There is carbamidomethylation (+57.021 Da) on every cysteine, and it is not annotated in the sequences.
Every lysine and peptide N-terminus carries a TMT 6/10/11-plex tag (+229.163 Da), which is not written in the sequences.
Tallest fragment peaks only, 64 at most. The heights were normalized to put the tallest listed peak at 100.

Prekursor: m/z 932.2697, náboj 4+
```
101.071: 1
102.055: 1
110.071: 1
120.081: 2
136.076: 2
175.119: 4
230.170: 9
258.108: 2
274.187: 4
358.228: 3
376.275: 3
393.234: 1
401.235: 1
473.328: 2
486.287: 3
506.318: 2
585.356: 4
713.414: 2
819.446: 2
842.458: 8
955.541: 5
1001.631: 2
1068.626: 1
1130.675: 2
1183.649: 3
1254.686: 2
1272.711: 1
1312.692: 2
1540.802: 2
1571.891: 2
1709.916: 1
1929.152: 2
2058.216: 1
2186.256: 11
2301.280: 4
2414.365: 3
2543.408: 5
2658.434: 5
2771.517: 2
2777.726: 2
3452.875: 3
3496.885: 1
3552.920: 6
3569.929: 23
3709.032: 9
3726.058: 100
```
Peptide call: QQVQELLDELDEQKAQLEEQLKEVR
Match confidence: near certain
Other candidates: -
Modified residues: only the fixed ones; Elemental formula: C153[13C]12H276N39[15N]3O54; Monoisotopic mass: 3725.0456 Da; Error: +1.1 ppm; Explained intensity: 75%; Protein: Epidermal growth factor receptor substrate 15 (EPS15, P42566); Location: 392-416; Observed mass: 3725.050 Da; Residues whose order the peaks leave open: E12-Q13, A15-E18, Q20-E23
Fragment ions: 3726.058: p; 2186.256: y_14; 230.170: cleaved tag; 842.458: b_5; 2543.408: y_17; 955.541: b_6; 2658.434: y_18; 274.187: y_2; 585.356: b_3; 175.119: y_1; 2301.280: y_15; 3452.875: b_23; 486.287: b_2; 2414.365: y_16; 1183.649: b_8; 358.228: b_1; 1571.891: y_11; 2771.517: y_19; 1130.675: y_7; 713.414: b_4; 1540.802: b_11; 1001.631: y_6; 1929.152: y_12; 1312.692: b_9; 1068.626: b_7; 102.055: imm. E; 101.071: imm. Q

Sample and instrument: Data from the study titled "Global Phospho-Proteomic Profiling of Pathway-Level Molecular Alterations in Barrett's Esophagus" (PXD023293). Material from Homo sapiens was analysed. Experimental condition: material: esophageal biopsy; multiplexed: Barrett's esophagus, paired adjacent normal and non-Barrett's control biopsies. Digest: trypsin. Recorded on Q Exactive HF-X. Charge deconvolution was applied to those fragments whose charge was readable.